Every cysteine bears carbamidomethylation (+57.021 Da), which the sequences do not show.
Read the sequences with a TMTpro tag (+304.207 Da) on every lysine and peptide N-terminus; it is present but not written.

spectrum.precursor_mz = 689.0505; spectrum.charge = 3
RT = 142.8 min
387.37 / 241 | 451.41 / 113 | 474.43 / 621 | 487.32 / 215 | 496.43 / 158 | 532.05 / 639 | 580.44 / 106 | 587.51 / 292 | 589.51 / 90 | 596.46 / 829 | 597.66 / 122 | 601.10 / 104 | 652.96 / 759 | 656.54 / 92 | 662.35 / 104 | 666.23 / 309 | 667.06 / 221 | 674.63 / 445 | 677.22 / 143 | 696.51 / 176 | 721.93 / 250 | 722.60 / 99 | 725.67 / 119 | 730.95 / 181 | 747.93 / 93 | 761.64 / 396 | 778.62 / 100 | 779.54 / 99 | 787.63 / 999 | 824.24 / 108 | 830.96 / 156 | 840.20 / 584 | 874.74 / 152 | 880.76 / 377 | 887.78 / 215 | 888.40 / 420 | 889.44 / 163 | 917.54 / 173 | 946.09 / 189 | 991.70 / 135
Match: LDEESLAELSSLSVLR
Estimated probability: 0.99
Lower-ranked matches: none
Calculated mass: 2064.1275 Da; Error: +1.0 ppm; Explained intensity: 59%; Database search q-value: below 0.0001; Protein match: Leucine-rich repeats and immunoglobulin-like domains protein 1 (LRIG1, Q96JA1); Neutral mass: 2064.130 Da; Order not fixed by the main ion series: L1-E3, E4-L6, A7-E8, V14-L15
Matched peaks: 387.37 -> y3, 474.43 -> y4, 587.51 -> y5, 674.63 -> y6, 761.64 -> y7, 874.74 -> y8, 662.35 -> b3, 991.70 -> b6, 596.46 -> b8(2+), 652.96 -> b9(2+), 696.51 -> b10(2+), 840.20 -> b13(2+), 946.09 -> b15(2+), 656.54 -> y6-H2O, 787.63 -> b12-H2O(2+), 880.76 -> b14-H2O(2+)

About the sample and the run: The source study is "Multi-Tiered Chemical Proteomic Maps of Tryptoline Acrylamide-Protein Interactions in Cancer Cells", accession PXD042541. Species: Homo sapiens. Digestion enzyme: trypsin. Fragment ions were generated by CID. The fragment scans are low resolution (about ±0.5 m/z).